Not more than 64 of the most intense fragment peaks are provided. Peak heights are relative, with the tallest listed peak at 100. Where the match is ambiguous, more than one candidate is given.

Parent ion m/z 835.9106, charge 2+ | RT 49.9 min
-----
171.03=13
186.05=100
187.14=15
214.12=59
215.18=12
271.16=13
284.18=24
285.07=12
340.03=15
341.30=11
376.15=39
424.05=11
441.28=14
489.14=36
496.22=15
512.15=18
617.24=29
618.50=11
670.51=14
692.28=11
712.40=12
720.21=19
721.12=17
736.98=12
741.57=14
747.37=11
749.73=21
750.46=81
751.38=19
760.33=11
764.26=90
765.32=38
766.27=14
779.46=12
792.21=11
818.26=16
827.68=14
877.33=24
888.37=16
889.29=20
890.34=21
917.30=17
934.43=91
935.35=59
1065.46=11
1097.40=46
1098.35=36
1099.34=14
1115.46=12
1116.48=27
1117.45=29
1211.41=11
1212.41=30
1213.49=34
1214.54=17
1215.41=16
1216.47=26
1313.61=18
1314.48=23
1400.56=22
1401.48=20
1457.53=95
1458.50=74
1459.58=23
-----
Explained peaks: 186.05 a2; 1457.53 y13; 934.43 y8; 764.26 y6; 1458.50 y13 isotope; 935.35 y8 isotope; 214.12 b2; 1097.40 y9; 376.15 y3; 765.32 y6 isotope; 1098.35 y9 isotope; 489.14 y4; 1212.41 y10; 617.24 y5; 877.33 y7; 1400.56 y12; 890.34 b9-17; 889.29 b9-18; 1401.48 y12 isotope; 720.21 b7-17; 1313.61 y11; 340.03 b4-18; 271.16 b3
Best hit: NVGSTDYGIFQINSR
ID confidence: high
Modified residues: none; Formula: C72H111N21O25; Matched intensity: 58%; Bonds covered: 11 of 14; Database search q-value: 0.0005; Observed mass: 1669.807 Da; Residues the ladder does not order: N1-V2, N13-R15

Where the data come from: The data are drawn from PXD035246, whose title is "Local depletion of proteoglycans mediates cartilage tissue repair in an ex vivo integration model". Organism of origin: Sus scrofa domesticus. Recorded for this sample: material: articular cartilage explant; medium: SILAC DMEM with 10% dialyzed FBS, heavy arginine and lysine. The protease here was trypsin. Spectra were acquired by HCD fragmentation; the instrument was Orbitrap Fusion Lumos. Fragment m/z values are accurate only to about 0.5.